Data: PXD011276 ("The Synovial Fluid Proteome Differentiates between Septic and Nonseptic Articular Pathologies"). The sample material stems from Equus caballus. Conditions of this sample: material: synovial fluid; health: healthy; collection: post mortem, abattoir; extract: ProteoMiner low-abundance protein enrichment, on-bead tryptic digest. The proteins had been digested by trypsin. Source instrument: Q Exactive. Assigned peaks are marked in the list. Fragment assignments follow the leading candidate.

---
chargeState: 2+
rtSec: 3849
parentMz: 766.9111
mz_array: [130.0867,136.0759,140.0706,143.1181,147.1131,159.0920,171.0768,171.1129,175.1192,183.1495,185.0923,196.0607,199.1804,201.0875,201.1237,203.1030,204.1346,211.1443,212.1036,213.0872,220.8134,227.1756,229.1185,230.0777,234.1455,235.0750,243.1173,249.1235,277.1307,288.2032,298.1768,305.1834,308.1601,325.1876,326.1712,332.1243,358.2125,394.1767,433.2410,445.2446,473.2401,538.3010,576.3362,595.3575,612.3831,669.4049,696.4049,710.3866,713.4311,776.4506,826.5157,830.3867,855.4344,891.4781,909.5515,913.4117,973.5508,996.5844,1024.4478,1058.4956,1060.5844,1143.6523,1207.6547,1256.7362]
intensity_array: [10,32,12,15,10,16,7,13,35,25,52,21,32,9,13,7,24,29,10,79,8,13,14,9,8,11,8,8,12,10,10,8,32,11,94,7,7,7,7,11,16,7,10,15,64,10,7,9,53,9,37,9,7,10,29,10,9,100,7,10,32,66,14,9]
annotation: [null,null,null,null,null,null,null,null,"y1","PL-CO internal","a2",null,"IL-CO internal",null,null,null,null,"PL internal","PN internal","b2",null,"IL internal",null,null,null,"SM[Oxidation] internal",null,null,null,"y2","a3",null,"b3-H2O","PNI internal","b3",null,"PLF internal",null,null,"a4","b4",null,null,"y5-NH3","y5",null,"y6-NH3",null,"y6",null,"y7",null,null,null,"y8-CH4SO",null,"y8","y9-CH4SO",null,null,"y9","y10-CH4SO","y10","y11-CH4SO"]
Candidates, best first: {"DPLFSM[Oxidation]ITPNILR": "99%"}
Elemental formula: C69H113N17O20S
Precursor mass error: +0.5 ppm
Explained intensity: 70%
Bond coverage: 9 of 12
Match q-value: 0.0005
Source protein: Complement C3 (C3, A0A9L0RG95)
Residues: 97-109
Protein's organism: Equus caballus
Observed mass: 1531.808 Da
Termini: one end was not made by the enzyme
Order taken from the database: D1-P2, P9-I11